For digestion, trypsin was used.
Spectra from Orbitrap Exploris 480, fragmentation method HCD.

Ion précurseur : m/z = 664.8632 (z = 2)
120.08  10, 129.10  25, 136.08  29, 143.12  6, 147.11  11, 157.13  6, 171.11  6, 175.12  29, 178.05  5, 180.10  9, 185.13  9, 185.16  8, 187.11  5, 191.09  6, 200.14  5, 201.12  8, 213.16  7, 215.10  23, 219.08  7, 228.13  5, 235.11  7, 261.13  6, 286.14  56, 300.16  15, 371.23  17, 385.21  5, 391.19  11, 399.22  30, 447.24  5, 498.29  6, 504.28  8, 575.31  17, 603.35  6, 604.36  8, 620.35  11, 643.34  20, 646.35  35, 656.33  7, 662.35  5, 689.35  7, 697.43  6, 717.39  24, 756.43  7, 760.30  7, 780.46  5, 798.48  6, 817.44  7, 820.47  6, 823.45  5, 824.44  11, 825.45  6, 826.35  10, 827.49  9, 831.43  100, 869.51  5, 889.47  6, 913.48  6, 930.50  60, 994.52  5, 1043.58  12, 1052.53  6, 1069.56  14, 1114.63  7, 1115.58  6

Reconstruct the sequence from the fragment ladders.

With a charge of 2+, the precursor at m/z 664.8632 amounts to 1327.712 Da as a neutral molecule.

The y-ion series, read from the C-terminus, with a start of 19.018 (water plus a proton):
y1 175.12: +156.10 = R
y3 391.19: +216.07 = a gap consistent with D + T, or E + S
y4 504.28: +113.09 = L/I
y5 575.31: +71.03 = A
y6 646.35: +71.04 = A
y7 717.39: +71.04 = A
y8 831.43: +114.04 = N
y9 930.50: +99.07 = V
y10 1043.58: +113.08 = L/I
y11 1114.63: +71.05 = A
From the last y ion up to MH+: 214.09 = a gap consistent with D + V

Stepping through the b ions from the N-terminus, beginning from a proton (1.007):
b2 215.10: +214.09 = a gap consistent with D + V
b3 286.14: +71.04 = A
b4 399.22: +113.08 = L/I
b5 498.29: +99.07 = V
b(n) 825.45: +327.16 = a gap of unknown composition

Result: [gap 214.09]ALVNAAAL[gap 216.07]R, incomplete where a mass is shown. L stands for leucine or isoleucine, which have the same mass.

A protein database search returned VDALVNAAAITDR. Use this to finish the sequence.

VD accounts for the 214.09 gap (calc. 214.095).
TD accounts for the 216.07 gap (calc. 216.075).
The peptide's calculated mass is 1327.710 Da.

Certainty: 99%
Marked peaks:
175.12 → y1 +R
391.19 → y3 +TD
504.28 → y4 +I
575.31 → y5 +A
646.35 → y6 +A
717.39 → y7 +A
831.43 → y8 +N
930.50 → y9 +V
1043.58 → y10 +L
1114.63 → y11 +A
215.10 → b2 +VD
286.14 → b3 +A
399.22 → b4 +L
498.29 → b5 +V
825.45 → b9
913.48 → y9-NH3
187.11 → a2
371.23 → a4
157.13 → int. AL-CO
185.13 → int. AL
185.16 → int. LV-CO
213.16 → int. LV
300.16 → int. DAL